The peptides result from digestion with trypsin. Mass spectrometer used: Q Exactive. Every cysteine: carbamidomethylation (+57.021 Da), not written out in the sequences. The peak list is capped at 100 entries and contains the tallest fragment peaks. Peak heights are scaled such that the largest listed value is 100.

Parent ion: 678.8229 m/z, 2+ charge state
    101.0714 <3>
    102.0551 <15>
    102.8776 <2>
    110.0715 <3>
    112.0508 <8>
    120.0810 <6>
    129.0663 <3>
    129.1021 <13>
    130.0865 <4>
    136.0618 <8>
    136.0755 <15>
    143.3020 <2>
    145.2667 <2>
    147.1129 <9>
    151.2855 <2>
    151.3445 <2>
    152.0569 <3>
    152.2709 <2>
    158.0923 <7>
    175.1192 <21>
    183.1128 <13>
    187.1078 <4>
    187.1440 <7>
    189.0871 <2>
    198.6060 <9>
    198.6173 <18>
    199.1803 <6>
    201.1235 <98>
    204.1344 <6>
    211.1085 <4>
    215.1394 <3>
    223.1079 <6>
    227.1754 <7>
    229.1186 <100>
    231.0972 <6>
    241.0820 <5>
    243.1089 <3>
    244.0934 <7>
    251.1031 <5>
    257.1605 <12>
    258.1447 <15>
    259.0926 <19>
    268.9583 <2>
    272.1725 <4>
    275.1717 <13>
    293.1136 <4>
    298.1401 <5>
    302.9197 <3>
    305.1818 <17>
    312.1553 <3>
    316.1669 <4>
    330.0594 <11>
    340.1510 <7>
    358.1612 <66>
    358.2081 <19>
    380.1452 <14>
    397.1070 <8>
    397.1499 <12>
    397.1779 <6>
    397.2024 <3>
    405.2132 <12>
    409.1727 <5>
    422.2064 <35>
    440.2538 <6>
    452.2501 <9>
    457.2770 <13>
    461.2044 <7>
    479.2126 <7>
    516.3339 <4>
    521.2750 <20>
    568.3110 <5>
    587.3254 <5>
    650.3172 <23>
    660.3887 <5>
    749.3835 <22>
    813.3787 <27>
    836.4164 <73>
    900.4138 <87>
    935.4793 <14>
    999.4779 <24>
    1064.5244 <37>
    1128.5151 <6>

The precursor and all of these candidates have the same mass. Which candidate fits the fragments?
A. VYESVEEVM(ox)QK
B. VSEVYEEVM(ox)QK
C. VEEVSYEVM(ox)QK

VEEVSYEVM(ox)QK, candidate C.

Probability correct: 99%
Ion assignments: 229.1186 -> b2, 201.1235 -> a2, 900.4138 -> y7, 836.4164 -> y7-CH4SO, 358.1612 -> b3, 1064.5244 -> y9-CH4SO, 422.2064 -> y3, 813.3787 -> y6, 999.4779 -> y8, 650.3172 -> y5, 749.3835 -> y6-CH4SO, 521.2750 -> y4, 358.2081 -> y3-CH4SO, 259.0926 -> internal EE, 258.1447 -> y2-NH3, 102.0551 -> imm. E, 136.0755 -> imm. Y, 935.4793 -> y8-CH4SO, 380.1452 -> internal SYE, 129.1021 -> y1-H2O, 457.2770 -> y4-CH4SO, 275.1717 -> y2, 257.1605 -> y2-H2O, 147.1129 -> y1, 340.1510 -> b3-H2O, 479.2126 -> internal EVSY, 231.0972 -> internal EE-CO, 223.1079 -> internal SY-CO, 1128.5151 -> y9, 241.0820 -> internal EE-H2O, 251.1031 -> internal SY, 293.1136 -> internal YE, 187.1078 -> internal VS, 211.1085 -> b2-H2O, 130.0865 -> y1-NH3, 101.0714 -> imm. Q